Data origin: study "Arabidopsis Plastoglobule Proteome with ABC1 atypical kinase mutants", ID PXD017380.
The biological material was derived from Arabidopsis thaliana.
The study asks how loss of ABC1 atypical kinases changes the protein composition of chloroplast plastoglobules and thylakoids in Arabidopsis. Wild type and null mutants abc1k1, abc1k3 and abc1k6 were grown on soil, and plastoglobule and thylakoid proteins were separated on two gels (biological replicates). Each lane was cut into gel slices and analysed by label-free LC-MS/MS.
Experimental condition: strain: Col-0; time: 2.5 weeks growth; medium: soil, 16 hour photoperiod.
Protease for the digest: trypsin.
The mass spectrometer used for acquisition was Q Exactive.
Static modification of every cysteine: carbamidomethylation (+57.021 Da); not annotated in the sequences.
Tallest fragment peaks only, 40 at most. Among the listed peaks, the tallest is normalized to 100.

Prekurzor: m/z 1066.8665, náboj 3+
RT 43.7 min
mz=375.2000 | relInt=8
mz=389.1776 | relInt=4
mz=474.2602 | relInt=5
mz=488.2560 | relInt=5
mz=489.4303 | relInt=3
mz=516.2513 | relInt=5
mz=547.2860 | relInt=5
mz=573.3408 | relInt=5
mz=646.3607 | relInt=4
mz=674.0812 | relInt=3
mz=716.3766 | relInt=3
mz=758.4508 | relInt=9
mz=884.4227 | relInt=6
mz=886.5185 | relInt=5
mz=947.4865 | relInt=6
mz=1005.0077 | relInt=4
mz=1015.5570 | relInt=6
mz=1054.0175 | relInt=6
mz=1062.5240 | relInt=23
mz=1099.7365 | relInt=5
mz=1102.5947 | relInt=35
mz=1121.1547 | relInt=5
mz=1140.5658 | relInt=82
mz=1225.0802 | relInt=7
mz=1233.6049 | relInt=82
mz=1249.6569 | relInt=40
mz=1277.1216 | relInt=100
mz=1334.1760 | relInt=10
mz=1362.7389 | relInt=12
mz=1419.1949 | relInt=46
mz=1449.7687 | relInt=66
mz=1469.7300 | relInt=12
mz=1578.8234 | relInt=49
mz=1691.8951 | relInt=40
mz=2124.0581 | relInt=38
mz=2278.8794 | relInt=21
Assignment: VYVGNLSWGVDDMALESLFSEQGKVVEAR (prob. 99%)
Mods: none
Monoisotopic mass: 3197.5703 Da
Error: +2.3 ppm
Share of listed intensity explained: 90%
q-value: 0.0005
Neutral mass: 3197.578 Da
Order not shown by the fragments: V1-V3, G4-L6, G9-V10, M13-A14, G23-K24, E27-R29
Fragment assignments: 375.2000 [y3], 474.2602 [y4], 573.3408 [y5], 758.4508 [y7], 886.5185 [y8], 1015.5570 [y9], 1102.5947 [y10], 1249.6569 [y11], 1362.7389 [y12], 1449.7687 [y13], 1578.8234 [y14], 1691.8951 [y15], 947.4865 [y17 2+], 1005.0077 [y18 2+], 2124.0581 [y19], 1062.5240 [y19 2+], 1140.5658 [y21 2+], 1233.6049 [y22 2+], 1277.1216 [y23 2+], 1419.1949 [y26 2+], 646.3607 [b6], 716.3766 [y13-H2O 2+], 1054.0175 [y19-NH3 2+], 1225.0802 [y22-NH3 2+], 516.2513 [b5-NH3]